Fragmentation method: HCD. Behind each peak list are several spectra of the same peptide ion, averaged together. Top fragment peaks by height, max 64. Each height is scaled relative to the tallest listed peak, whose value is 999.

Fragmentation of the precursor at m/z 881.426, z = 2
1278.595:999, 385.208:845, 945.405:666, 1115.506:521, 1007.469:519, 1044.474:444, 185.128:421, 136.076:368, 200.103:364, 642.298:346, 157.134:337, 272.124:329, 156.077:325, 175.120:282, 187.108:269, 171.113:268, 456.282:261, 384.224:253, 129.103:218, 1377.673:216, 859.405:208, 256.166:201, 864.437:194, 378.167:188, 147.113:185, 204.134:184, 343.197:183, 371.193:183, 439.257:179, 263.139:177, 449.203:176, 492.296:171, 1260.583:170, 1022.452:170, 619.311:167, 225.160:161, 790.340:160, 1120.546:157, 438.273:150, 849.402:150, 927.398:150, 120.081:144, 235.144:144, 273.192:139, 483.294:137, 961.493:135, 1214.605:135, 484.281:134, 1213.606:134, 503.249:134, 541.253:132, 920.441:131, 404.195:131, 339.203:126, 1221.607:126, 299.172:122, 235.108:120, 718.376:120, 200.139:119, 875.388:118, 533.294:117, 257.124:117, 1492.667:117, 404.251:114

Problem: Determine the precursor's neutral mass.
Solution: That works out to 1760.837 Da: (m/z − 1.00728) × 2.

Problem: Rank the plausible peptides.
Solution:
* LGVDVYAVSTDTHFTH | 99%

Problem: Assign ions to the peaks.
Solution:
120.081	imm F
136.076	imm Y
156.077	y1
171.113	b2
187.108	internal VS
235.108	internal YA
235.144	internal VY-28
257.124	y2
263.139	internal VY
272.124	internal GVD
371.193	internal GVDV
378.167	internal DVY
385.208	b4
404.195	y3
449.203	internal DVYA
456.282	a5
484.281	b5
541.253	y4
642.298	y5
718.376	b7
927.398	y8-18
945.405	y8
1044.474	y9
1115.506	y10
1120.546	b11
1221.607	b12
1260.583	y11-18
1278.595	y11
1492.667	y13

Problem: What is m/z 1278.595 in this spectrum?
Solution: Peak m/z 1278.595 -> y11: the last 11 residues (YAVSTDTHFTH), charge 1+.

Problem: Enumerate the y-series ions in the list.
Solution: y1, y2, y3, y4, y5, y8, y9, y10, y11 and y13.

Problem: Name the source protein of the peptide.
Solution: Alkyl hydroperoxide reductase C (ahpC, P0AE08), residues 64 to 79.